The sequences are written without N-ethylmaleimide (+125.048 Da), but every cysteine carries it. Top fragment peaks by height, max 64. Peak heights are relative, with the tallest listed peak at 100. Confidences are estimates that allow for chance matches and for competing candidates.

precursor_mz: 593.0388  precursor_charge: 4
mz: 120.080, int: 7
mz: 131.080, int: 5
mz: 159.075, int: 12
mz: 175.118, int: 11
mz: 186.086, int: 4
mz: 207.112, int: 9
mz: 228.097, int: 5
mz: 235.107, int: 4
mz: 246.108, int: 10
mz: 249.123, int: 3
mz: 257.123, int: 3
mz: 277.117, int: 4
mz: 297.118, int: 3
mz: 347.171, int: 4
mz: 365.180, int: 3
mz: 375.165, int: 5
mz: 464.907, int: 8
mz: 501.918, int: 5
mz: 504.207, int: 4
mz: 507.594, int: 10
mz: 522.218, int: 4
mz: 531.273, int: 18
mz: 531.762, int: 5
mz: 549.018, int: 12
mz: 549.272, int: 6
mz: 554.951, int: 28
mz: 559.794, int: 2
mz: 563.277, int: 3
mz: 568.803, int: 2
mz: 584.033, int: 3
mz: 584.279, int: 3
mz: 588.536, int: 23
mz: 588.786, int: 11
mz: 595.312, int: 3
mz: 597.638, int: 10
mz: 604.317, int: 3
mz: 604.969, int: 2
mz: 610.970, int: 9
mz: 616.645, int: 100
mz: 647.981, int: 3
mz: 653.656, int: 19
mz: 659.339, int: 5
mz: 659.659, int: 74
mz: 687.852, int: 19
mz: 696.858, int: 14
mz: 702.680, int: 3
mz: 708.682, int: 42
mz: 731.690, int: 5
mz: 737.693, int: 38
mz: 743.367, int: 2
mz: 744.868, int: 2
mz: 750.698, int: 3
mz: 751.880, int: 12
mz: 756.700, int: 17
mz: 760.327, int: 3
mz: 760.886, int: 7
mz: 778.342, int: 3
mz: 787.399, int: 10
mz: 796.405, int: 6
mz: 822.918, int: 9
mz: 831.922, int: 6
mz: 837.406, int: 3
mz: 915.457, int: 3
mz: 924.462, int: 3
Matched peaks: 175.118 = y1 +R; 568.803 = y10++; 604.317 = y11++ +A; 696.858 = y14++ +GGA; 464.907 = y14+++; 760.886 = y15++ +Q; 507.594 = y15+++; 796.405 = y16++ +A; 531.273 = y16+++; 831.922 = y17++ +A; 554.951 = y17+++; 597.638 = y18+++ +Q; 924.462 = y19++ +G; 616.645 = y19+++; 659.659 = y20+++ +E; 708.682 = y21+++ +F; 531.762 = y21++++; 737.693 = y22+++ +S; 756.700 = y23+++ +G; 159.075 = b2 +TG; 246.108 = b3 +S; 522.218 = b5 +FE; 778.342 = b8 +GQA; 559.794 = y10-H2O++; 595.312 = y11-H2O++; 659.339 = y13-H2O++; 687.852 = y14-H2O++; 751.880 = y15-H2O++; 787.399 = y16-H2O++; 822.918 = y17-H2O++; 915.457 = y19-H2O++; 228.097 = b3-H2O; 375.165 = b4-H2O; 504.207 = b5-H2O; 760.327 = b8-H2O; 131.080 = a2; 588.536 = precursor-H2O++++; 588.786 = precursor-NH3++++; 186.086 = internal GQ; 207.112 = internal SF-CO; 235.107 = internal SF; 249.123 = internal FE-CO; 257.123 = internal GQA; 277.117 = internal FE; 120.080 = F immonium
Leading candidate: TGSFEGQAAQGGAAGEGRPPRPDR (confidence 0.99)
PTMs: none | Elemental formula: C97H153N35O35 | Calculated monoisotopic mass: 2368.1268 Da | Share of listed intensity explained: 86% | Bonds covered: 13 of 23 | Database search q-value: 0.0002

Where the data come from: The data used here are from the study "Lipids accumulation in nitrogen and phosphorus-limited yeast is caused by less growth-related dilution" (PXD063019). Species in the dataset: Yarrowia lipolytica and Rhodotorula toruloides. Conditions of this sample: strain: IFO0880; material: cells; method: label-free data-dependent acquisition, Orbitrap Fusion Lumos. The digest was prepared with trypsin. Fragmentation technique: HCD.